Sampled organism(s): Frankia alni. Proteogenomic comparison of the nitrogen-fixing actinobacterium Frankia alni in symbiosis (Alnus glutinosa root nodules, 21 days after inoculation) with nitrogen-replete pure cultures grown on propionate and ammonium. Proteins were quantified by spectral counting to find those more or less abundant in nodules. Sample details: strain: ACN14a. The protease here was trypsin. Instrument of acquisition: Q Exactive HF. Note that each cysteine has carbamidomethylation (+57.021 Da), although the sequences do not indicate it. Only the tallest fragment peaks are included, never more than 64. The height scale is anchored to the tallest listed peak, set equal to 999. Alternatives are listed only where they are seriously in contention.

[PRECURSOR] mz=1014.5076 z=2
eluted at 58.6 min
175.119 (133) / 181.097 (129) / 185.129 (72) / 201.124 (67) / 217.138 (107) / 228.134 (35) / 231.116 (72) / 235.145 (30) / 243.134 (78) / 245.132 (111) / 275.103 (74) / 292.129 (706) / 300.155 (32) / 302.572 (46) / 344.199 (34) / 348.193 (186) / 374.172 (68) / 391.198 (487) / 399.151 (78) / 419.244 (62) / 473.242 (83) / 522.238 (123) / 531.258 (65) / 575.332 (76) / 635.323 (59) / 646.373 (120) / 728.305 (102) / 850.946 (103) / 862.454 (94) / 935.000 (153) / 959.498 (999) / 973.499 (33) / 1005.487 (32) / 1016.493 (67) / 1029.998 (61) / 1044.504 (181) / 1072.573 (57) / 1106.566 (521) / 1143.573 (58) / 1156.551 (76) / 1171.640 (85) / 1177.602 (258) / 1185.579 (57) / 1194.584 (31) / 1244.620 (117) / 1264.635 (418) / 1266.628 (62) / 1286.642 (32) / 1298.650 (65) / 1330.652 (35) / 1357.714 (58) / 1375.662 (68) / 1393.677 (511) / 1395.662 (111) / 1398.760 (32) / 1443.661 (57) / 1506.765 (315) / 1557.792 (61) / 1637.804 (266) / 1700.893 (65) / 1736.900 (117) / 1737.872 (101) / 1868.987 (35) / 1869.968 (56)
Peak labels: y1 +R at 175.119, y3 +ML at 419.244, y5 +GV at 575.332, y6 +A at 646.373, y9 +PSE at 959.498, y10 +F at 1106.566, y11 +A at 1177.602, y12 +S at 1264.635, y13 +E at 1393.677, y14 +I at 1506.765, y15 +M at 1637.804, b2 +YQ at 292.129, b3 +V at 391.198, b4 +M at 522.238, b5 +I at 635.323, y13-H2O at 1375.662, b2-NH3 at 275.103, b3-NH3 at 374.172, prec-H2O 2+ at 1005.487, int MI-CO at 217.138, int QV at 228.134, int VM at 231.116, int IE at 243.134, int MI at 245.132, int VMI at 344.199, int VMIE at 473.242
Call: YQVMIESAFPSEAGVMLR - almost certain, 99%
Mods: none
Monoisotopic mass: 2026.9856 Da
Mass error: +7.4 ppm
Matched intensity: 67%
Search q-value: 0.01
Source protein: 4Fe-4S ferredoxin-type domain-containing protein (FRAAL6636, Q0RBC7)
Position in protein: 419-436
Taxon: Frankia alni
Order not fixed by the main ion series: Y1-Q2, P10-E12, G14-V15, M16-L17